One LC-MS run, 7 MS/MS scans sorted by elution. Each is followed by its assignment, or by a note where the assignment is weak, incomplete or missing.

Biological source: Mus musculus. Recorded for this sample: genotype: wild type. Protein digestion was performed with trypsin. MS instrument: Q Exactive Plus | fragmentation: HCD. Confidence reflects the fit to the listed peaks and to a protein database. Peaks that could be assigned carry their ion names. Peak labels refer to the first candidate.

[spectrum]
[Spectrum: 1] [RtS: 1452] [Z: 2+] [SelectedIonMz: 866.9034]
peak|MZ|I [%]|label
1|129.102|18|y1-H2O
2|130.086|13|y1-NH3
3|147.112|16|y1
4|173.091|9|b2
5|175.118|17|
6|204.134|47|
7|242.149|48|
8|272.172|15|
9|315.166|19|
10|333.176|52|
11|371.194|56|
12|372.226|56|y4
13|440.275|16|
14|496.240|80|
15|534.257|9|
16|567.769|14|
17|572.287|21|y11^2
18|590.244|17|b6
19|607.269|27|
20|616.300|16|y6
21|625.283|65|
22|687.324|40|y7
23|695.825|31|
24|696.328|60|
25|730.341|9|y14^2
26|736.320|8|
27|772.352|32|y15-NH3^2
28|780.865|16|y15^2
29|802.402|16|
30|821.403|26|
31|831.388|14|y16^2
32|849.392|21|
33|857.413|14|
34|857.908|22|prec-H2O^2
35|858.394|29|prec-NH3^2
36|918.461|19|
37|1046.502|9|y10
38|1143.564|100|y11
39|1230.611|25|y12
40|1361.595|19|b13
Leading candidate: ATTDNSPSSK[Carbamidomethyl]AEDGPAK
Posterior probability: 70%
Observed mass: 1731.792 Da

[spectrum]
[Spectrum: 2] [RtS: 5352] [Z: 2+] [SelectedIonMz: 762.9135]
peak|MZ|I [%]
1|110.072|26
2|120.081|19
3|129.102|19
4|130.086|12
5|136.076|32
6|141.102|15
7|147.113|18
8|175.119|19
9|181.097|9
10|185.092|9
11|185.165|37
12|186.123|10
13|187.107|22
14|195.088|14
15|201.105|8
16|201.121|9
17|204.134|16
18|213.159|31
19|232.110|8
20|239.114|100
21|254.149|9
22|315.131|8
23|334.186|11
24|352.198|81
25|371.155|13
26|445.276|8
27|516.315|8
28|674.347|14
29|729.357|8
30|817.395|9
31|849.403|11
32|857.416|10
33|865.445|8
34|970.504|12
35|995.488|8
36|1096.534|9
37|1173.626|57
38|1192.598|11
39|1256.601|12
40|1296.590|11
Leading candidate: no confident match
Observed mass: 1523.812 Da

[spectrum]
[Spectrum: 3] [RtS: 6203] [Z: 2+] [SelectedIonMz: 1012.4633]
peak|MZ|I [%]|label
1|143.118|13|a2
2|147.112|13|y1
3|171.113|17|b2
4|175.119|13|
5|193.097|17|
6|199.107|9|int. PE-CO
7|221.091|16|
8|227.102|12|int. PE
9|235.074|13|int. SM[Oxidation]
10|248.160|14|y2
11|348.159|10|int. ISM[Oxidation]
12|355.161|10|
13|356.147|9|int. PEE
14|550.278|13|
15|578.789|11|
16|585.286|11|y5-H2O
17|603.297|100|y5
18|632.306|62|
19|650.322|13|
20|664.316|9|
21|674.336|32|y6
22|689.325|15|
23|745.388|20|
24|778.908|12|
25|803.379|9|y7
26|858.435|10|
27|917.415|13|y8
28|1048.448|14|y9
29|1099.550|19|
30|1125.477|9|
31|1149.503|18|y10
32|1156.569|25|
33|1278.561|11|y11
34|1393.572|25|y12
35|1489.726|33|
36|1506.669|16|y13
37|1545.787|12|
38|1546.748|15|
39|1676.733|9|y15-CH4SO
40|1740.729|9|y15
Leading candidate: AVISM[Oxidation]LN[Deamidated]ETMNEAPEETK
Posterior probability: 98%
Mass error: -0.3 ppm
Matched intensity: 53%
Observed mass: 2022.912 Da
Order not fixed by the main ion series: A1-V2, S4-M5, P14-E16

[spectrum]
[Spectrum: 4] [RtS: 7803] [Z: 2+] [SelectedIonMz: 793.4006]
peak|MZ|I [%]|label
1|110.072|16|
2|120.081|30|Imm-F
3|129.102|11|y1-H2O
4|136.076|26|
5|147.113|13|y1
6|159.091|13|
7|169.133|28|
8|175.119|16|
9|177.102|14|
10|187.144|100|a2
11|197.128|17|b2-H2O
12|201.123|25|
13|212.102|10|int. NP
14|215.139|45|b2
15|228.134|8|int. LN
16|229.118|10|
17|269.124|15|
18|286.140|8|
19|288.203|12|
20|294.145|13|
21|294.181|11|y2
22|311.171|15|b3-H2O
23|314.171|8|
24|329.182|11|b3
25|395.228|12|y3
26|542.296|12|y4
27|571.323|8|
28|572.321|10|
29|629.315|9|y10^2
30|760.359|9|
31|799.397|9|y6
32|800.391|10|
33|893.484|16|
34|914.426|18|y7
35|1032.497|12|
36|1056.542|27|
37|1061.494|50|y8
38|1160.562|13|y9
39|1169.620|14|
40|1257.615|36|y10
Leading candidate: TLNPVFN[Deamidated]EQFTFK
Posterior probability: 85%
Next best: TLNPVFNEQ[Deamidated]FTFK (10%)
The site of the modification is ambiguous.
Mass error: +2.7 ppm
Matched intensity: 58%
Observed mass: 1584.787 Da
Order not fixed by the main ion series: T1-L2, E8-Q9

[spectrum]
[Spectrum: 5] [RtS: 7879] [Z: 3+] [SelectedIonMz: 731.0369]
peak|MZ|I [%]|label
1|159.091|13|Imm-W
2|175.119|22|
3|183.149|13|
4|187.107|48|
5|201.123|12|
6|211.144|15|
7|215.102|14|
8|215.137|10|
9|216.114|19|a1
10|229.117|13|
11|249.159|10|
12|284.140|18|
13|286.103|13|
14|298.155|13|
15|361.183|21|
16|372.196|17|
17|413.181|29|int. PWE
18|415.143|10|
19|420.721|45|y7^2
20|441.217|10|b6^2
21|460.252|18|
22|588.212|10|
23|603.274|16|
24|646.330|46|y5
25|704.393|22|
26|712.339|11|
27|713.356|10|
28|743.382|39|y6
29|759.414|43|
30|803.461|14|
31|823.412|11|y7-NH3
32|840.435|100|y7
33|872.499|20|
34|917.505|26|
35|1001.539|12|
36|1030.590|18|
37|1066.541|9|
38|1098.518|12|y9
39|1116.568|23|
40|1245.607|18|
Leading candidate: [Carbamidomethyl]-WKPWEPLVEEPPANQWK
Posterior probability: 30%
Observed mass: 2190.089 Da

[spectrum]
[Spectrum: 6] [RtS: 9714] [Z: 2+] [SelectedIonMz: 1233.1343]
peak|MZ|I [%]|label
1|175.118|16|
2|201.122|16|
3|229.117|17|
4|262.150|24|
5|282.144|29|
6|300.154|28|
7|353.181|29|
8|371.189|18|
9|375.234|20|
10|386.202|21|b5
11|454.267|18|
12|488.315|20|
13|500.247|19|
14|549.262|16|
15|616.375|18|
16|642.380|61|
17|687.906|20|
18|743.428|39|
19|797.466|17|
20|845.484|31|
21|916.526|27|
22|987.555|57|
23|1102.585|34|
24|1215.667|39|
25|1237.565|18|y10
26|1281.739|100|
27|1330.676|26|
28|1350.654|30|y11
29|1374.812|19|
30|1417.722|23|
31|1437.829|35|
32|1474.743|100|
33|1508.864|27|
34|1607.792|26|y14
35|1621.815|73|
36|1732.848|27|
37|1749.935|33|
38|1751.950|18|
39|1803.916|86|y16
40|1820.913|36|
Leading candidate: ALSGGLYPVSAVLC[Carbamidomethyl]DDEIMLTIK
Posterior probability: 60%
Observed mass: 2464.254 Da

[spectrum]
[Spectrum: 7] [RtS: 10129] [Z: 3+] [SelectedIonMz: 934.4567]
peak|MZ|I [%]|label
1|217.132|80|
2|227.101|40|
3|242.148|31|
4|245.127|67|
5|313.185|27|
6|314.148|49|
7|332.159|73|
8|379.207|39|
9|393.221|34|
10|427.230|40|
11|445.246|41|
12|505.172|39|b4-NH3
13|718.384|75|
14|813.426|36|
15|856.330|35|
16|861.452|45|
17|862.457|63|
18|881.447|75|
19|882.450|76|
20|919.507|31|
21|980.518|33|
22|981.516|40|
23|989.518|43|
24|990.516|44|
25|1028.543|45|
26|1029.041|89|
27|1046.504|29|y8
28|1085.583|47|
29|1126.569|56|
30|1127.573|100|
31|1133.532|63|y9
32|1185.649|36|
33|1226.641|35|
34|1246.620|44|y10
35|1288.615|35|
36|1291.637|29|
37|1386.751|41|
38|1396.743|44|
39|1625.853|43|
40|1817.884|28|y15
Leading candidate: QFMDIFSLPEMTLLSC[Carbamidomethyl]VNEHFLK picked at isotope +2
Posterior probability: 45%
Next best: Q[Deamidated]FMDIFSLPEMTLLSC[Carbamidomethyl]VNEHFLK picked at isotope +1 (15%)
Either deamidation, or the instrument picked a heavier isotope.
Observed mass: 2800.348 Da (M+2 peak)